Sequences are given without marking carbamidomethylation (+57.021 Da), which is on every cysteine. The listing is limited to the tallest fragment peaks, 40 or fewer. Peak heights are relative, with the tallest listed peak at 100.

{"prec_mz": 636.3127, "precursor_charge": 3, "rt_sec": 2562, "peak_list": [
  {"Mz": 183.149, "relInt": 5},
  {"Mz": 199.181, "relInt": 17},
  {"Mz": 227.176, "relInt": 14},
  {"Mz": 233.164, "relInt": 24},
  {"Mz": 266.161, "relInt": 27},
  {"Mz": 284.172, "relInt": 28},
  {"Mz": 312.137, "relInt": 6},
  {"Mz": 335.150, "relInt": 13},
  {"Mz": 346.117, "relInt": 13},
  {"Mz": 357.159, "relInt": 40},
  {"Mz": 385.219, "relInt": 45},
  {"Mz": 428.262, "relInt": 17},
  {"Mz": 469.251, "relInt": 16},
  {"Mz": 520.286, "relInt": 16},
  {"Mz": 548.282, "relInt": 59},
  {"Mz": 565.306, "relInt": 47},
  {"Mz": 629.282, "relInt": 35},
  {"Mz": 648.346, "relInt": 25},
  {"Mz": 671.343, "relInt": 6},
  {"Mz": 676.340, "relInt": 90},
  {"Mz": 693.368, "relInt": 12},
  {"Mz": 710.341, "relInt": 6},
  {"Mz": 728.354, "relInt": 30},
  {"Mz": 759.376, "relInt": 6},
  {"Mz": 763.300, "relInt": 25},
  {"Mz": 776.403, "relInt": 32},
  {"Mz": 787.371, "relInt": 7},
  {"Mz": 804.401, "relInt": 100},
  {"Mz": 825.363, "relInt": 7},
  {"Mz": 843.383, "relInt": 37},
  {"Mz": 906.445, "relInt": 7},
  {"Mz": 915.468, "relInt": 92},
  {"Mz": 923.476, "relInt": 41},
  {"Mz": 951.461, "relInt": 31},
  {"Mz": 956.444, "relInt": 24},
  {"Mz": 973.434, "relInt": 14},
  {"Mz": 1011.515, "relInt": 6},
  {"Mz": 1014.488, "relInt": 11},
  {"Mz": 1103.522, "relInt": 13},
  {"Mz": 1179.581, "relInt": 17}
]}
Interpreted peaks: 804.401 b6; 676.340 b5; 548.282 b4; 385.219 b3; 923.476 a7; 843.383 y7; 629.282 y5; 776.403 a6; 951.461 b7; 728.354 y6; 284.172 y2; 266.161 y2-18; 648.346 a5; 1179.581 b9; 520.286 a4; 469.251 y4; 1103.522 y9; 346.117 internal CGQ; 787.371 b6-17; 825.363 y7-18
Sequence: RVEYQQFLDVCGQHK (99%)
Modified residues: only the fixed ones
Calculated monoisotopic mass: 1905.9156 Da
Precursor mass error: +0.4 ppm
Explained intensity: 63%
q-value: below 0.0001
Protein's organism: Leishmania mexicana

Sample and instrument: The sample was obtained from Leishmania mexicana MHOM/GT/2001/U1103. The sample: strain: MHOM/GT/2001/U1103 Cas9 T7; material: flagellar skeletons (axonemes) of promastigotes; genotype: parental (Cas9 T7); extract: detergent- and salt-insoluble flagellar skeleton fraction. Digestion enzyme: trypsin. The measurements used Q Exactive as the mass spectrometer and HCD for fragmentation.